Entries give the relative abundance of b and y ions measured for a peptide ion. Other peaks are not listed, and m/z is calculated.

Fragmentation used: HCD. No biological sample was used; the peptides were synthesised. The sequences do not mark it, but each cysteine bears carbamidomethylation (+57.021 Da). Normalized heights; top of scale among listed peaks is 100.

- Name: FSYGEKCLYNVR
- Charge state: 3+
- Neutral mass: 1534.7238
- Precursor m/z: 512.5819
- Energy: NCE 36
m/e & int & ion \\
175.119 & 59 & y1 \\
235.108 & 12 & b2 \\
274.187 & 6 & y2 \\
388.230 & 27 & y3 \\
476.755 & 15 & y7++ \\
551.294 & 54 & y4 \\
569.787 & 16 & y9++ \\
651.319 & 24 & y10++ \\
664.378 & 45 & y5 \\
694.835 & 14 & y11++ \\
824.408 & 100 & y6 \\
952.503 & 27 & y7 \\
1138.567 & 18 & y9 \\

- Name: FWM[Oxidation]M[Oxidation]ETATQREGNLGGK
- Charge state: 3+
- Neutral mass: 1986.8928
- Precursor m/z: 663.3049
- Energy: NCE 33
m/e & int & ion \\
147.113 & 85 & y1 \\
204.134 & 45 & y2 \\
261.156 & 67 & y3 \\
334.155 & 78 & b2 \\
374.240 & 25 & y4 \\
530.281 & 18 & y10++ \\
565.799 & 64 & y11++ \\
616.323 & 91 & y12++ \\
674.347 & 14 & y7 \\
680.844 & 72 & y13++ \\
754.362 & 98 & y14++ \\
827.880 & 100 & y15++ \\
830.448 & 25 & y8 \\
920.919 & 20 & y16++ \\
958.506 & 15 & y9 \\
1059.554 & 36 & y10 \\
1130.591 & 29 & y11 \\
1231.639 & 27 & y12 \\
1360.682 & 28 & y13 \\

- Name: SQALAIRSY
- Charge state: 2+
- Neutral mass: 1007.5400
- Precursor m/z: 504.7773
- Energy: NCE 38
m/e & int & ion \\
182.081 & 3 & y1 \\
216.098 & 100 & b2 \\
269.113 & 4 & y2 \\
287.135 & 41 & b3 \\
305.171 & 1 & y5++ \\
361.713 & 1 & y6++ \\
370.724 & 1 & b7++ \\
397.232 & 1 & y7++ \\
400.219 & 1 & b4 \\
425.214 & 14 & y3 \\
471.256 & 1 & b5 \\
538.298 & 21 & y4 \\
609.336 & 53 & y5 \\
722.420 & 40 & y6 \\
740.441 & 1 & b7 \\
793.457 & 78 & y7 \\
827.473 & 1 & b8 \\
921.515 & 1 & y8 \\